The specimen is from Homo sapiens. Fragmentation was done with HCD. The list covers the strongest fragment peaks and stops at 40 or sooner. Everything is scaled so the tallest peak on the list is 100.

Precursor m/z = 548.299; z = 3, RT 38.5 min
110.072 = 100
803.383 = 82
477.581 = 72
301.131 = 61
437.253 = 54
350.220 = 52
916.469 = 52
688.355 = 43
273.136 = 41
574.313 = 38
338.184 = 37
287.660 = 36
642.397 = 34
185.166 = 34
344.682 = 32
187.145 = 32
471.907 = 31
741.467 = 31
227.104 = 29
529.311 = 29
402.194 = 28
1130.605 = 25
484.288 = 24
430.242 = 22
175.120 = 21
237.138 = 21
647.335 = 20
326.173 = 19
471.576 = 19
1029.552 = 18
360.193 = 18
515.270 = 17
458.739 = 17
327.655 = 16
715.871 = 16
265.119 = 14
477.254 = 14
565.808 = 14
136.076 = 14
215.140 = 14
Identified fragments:
H immonium: 110.072
Y immonium: 136.076
y(1): 175.120
a(2): 185.166
TI-CO internal: 187.145
TI internal: 215.140
YT internal: 265.119
HY-CO internal: 273.136
y(4)(2+): 287.660
HY internal: 301.131
y(2): 338.184
y(5)(2+): 344.682
b(3): 350.220
y(6)(2+): 402.194
y(3): 437.253
y(7)(2+): 458.739
y(11)(3+): 477.581
y(9)(2+): 565.808
y(4): 574.313
y(10)(2+): 647.335
y(5): 688.355
y(11)(2+): 715.871
y(6): 803.383
y(7): 916.469
y(8): 1029.552
y(9): 1130.605
Putative IDs:
1. IVHYTILN[+0.9840]NHVYR: 0.99
Modifications: deamidation on N8
Share of listed intensity explained: 75%
Bonds covered: 11 of 12
From protein: Protein O-glucosyltransferase 3 (POGLUT3, Q7Z4H8)
Location: 193-205
Organism: Homo sapiens
Observed mass: 1641.875 Da